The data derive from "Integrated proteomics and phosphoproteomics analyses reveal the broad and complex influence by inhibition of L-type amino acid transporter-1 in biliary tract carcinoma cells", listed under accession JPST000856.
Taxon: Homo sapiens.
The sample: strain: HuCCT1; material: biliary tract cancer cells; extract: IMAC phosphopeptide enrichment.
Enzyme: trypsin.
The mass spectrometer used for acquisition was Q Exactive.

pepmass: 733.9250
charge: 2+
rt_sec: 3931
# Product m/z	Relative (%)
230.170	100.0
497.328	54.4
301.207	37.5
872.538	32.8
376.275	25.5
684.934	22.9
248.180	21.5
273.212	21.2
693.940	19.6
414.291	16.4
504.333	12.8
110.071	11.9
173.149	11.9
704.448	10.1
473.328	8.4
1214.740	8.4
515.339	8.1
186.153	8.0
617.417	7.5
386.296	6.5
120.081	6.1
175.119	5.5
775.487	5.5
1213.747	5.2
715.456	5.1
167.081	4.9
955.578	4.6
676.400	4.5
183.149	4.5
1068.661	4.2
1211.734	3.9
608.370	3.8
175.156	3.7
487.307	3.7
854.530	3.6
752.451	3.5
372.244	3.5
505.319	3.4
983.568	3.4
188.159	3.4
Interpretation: (tmt)-ALT(ph)PASLQK(tmt)
Confidence in the match: 0.99
Modified residues: a TMT 6/10/11-plex tag on the N-terminus, phosphorylation on T3 and a TMT 6/10/11-plex tag on K9 | Chemical formula: C57[13C]8H114N13[15N]2O20P | Theoretical neutral mass: 1465.8311 Da | Intensity explained: 70% | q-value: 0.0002 | Protein match: Anaphase-promoting complex subunit 5 (ANAPC5, Q9UJX4) | Protein positions: 230-238 | Organism: Homo sapiens
Annotated peaks: 230.17 is whole tag | 273.21 is a1+ | 301.21 is b1+ | 376.28 is y1+ | 386.30 is a2+ | 414.29 is b2+ | 487.31 is y2-NH3+ | 497.33 is b3-H3PO4+ | 504.33 is y2+ | 617.42 is y3+ | 684.93 is precursor-H3PO4++ | 704.45 is y4+ | 752.45 is b6-H3PO4+ | 775.49 is y5+ | 854.53 is y6-H2O+ | 872.54 is y6+ | 955.58 is y7-H3PO4+ | 1068.66 is y8-H3PO4+